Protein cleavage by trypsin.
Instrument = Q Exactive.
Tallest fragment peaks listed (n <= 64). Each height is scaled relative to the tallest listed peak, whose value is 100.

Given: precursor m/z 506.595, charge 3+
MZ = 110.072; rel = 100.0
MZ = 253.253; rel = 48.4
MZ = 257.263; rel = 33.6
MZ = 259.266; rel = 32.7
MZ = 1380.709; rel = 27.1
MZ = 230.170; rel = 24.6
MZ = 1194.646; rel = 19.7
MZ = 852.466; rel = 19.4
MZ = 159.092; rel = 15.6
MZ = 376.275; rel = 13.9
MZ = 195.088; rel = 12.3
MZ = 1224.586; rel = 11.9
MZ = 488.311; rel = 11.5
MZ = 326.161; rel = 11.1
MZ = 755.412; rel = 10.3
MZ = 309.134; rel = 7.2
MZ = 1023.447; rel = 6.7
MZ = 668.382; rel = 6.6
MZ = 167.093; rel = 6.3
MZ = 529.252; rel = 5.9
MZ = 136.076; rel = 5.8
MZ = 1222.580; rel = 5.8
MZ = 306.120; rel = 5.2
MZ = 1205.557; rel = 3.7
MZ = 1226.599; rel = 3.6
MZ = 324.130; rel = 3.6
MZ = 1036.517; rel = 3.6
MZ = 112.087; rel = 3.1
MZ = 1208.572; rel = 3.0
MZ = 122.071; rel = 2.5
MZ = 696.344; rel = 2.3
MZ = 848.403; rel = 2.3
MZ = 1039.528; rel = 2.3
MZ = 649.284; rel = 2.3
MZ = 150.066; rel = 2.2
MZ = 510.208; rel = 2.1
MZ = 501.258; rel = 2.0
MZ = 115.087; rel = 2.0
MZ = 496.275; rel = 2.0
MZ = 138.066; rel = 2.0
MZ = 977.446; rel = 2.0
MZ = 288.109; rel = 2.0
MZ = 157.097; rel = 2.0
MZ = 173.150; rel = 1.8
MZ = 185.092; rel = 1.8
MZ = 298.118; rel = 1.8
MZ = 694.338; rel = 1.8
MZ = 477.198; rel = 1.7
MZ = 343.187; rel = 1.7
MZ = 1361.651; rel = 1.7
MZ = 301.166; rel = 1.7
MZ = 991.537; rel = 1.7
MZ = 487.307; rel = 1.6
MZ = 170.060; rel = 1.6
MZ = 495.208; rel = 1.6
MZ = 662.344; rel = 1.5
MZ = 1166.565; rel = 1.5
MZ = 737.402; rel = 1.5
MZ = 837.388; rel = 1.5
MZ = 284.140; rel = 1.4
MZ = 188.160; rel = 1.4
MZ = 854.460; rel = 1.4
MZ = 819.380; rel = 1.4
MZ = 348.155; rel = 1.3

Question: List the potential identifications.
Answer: HGEWRPSYEK(+229.16)
Certainty: 99%
Lower-ranked matches: none close

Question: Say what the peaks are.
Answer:
110.072 → imm H
1380.709 → y9
230.170 → tag ion
1194.646 → y7
852.466 → y5
159.092 → imm W
376.275 → y1
195.088 → b2
755.412 → y4
668.382 → y3
167.093 → a2
529.252 → internal GEWR
136.076 → imm Y
306.120 → b3-H2O
324.130 → b3
112.087 → imm R-NH3
649.284 → b5-NH3
510.208 → b4
496.275 → y6-NH3 2+
157.097 → internal PS-CO
185.092 → internal PS
477.198 → internal PSYE
343.187 → internal WR
991.537 → y6-NH3
487.307 → y2-H2O
662.344 → y8 2+
737.402 → y4-H2O
348.155 → internal PSY